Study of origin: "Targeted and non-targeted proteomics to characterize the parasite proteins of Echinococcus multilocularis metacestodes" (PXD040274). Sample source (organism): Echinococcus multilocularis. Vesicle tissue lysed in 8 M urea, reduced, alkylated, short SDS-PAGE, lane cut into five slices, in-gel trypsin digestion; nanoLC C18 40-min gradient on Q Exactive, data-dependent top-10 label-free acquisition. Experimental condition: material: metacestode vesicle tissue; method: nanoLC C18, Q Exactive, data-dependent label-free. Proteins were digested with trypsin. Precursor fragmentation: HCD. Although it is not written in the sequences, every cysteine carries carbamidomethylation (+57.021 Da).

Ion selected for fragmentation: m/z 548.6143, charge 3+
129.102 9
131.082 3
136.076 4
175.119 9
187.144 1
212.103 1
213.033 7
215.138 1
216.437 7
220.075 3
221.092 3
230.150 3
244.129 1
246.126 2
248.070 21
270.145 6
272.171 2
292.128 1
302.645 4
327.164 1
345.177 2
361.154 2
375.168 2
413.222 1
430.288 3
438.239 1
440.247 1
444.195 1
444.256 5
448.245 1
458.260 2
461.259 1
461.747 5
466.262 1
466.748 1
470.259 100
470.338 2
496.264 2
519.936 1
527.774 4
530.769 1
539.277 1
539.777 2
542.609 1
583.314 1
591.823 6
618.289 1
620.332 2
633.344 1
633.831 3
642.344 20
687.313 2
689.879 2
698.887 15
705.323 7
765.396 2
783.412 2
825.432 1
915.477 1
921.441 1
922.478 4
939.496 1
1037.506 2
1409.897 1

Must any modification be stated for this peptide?
Modifications to report: none.

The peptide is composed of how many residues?
Its length is 14 residues.

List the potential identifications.
SCLTKDPNQRPTAR [very high]

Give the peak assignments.
y1: 175.119
y4: 444.256
y8++: 470.259
y9++: 527.774
y10++: 591.823
y11++: 642.344
y12++: 698.887
y12+++: 466.262
b2: 248.070
b3: 361.154
b6: 705.323
y7-NH3: 825.432
y7-NH3++: 413.222
y8-NH3: 922.478
y8-H2O++: 461.259
y8-NH3++: 461.747
y9-NH3: 1037.506
y11-H2O++: 633.344
y11-NH3++: 633.831
y12-H2O++: 689.879
b4-H2O: 444.195
b6-H2O: 687.313
a2: 220.075
precursor-H2O+++: 542.609
LT-CO internal: 187.144
PN internal: 212.103
LT internal: 215.138
TK internal: 230.150
KD internal: 244.129
PTA internal: 270.145
TKD-H2O internal: 327.164
TKD internal: 345.177
CLT internal: 375.168
LTKD internal: 458.260
PNQR internal: 496.264